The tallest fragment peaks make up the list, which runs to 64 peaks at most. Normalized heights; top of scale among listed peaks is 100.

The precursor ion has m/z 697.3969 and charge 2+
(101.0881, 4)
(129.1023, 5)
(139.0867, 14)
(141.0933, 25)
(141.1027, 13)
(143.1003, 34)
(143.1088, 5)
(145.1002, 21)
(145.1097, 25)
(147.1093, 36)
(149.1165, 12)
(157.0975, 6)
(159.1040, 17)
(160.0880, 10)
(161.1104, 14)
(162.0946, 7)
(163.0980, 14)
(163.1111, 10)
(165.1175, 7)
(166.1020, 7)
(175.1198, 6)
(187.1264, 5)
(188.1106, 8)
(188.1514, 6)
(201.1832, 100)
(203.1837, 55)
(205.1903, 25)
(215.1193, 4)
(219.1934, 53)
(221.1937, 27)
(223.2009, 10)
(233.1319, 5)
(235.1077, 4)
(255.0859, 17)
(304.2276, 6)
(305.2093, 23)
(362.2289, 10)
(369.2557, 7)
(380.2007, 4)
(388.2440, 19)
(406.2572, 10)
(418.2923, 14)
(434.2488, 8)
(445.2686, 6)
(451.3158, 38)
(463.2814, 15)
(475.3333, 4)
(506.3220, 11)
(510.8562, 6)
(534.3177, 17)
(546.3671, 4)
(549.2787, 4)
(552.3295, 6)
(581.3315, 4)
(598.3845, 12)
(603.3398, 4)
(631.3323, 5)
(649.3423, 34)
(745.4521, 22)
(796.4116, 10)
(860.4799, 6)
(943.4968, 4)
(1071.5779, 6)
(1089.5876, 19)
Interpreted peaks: 305.21 (intact tag), 406.26 (b1), 445.27 (b2-H2O), 451.32 (y1), 463.28 (b2), 506.32 (a3), 534.32 (b3), 598.38 (y2), 631.33 (b4-H2O), 649.34 (b4), 745.45 (y3), 796.41 (b5), 860.48 (y4)
Interpretation: [iTRAQ8plex]-TGAN[Deamidated]FFK[iTRAQ8plex]
Reliability: firm, 99%
Lower-ranked matches: n/a
Error: -5.0 ppm | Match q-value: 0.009 | Species: Microcystis aeruginosa

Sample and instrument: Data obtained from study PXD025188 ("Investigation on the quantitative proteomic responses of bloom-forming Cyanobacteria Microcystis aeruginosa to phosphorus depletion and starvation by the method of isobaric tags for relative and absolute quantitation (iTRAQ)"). The biological source of the sample is Microcystis aeruginosa. Experimental condition: strain: FACHB-905; material: cells; medium: BG-11 with varied phosphorus; time: 7 days; mixed conditions: phosphorus 5.4 mg/L (2 replicates), 0.054 mg/L (3 replicates), 0 mg/L (3 replicates); fraction: SCX fraction 8. Protease for the digest: trypsin. Measured on Q Exactive HF (HCD).